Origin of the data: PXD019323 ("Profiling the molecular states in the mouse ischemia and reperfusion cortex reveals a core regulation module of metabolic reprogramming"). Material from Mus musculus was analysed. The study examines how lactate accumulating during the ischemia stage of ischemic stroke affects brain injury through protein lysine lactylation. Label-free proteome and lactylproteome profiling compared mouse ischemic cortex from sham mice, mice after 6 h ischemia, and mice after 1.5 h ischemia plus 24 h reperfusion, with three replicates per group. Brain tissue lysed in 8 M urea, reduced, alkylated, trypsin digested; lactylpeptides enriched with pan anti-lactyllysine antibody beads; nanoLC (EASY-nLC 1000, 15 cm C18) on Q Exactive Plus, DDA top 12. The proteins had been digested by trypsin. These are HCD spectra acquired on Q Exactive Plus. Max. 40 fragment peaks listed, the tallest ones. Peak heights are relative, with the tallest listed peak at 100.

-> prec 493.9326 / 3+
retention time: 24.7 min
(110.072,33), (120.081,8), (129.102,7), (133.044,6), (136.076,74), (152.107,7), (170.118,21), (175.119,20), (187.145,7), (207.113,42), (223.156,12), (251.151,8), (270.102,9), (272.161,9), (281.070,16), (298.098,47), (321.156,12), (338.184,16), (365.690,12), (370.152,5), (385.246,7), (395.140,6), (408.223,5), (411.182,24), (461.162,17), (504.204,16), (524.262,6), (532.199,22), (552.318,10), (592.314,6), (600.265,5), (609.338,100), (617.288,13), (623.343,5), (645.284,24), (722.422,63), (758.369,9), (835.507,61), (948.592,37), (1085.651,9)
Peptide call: AYC(cam)HILLGK(hib)YR (0.90)
Molecular formula: C68H106N18O17S
Precursor error: +3.8 ppm
Explained intensity: 88%
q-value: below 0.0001
Protein: Protein SGT1 homolog (Sugt1, Q9CX34)
Position in protein: 52-62
Organism: Mus musculus
Neutral mass: 1478.776 Da
Order taken from the database: A1-Y2
Explained peaks:
| m/z | ion |
|---|---|
| 110.07 | immonium H |
| 133.04 | immonium C(cam) |
| 136.08 | immonium Y |
| 175.12 | y1 |
| 207.11 | a2 |
| 223.16 | internal-HI-CO |
| 251.15 | internal-HI |
| 270.10 | internal-C(cam)H-CO |
| 272.16 | internal-GK(hib) |
| 298.10 | internal-C(cam)H |
| 321.16 | y2-NH3 |
| 338.18 | y2 |
| 385.25 | internal-LGK(hib) |
| 395.14 | b3 |
| 411.18 | internal-C(cam)HI |
| 461.16 | internal-YC(cam)H |
| 504.20 | a4 |
| 532.20 | b4 |
| 552.32 | y3 |
| 592.31 | y4-NH3 |
| 609.34 | y4 |
| 617.29 | a5 |
| 623.34 | y9++ |
| 645.28 | b5 |
| 722.42 | y5 |
| 758.37 | b6 |
| 835.51 | y6 |
| 948.59 | y7 |
| 1085.65 | y8 |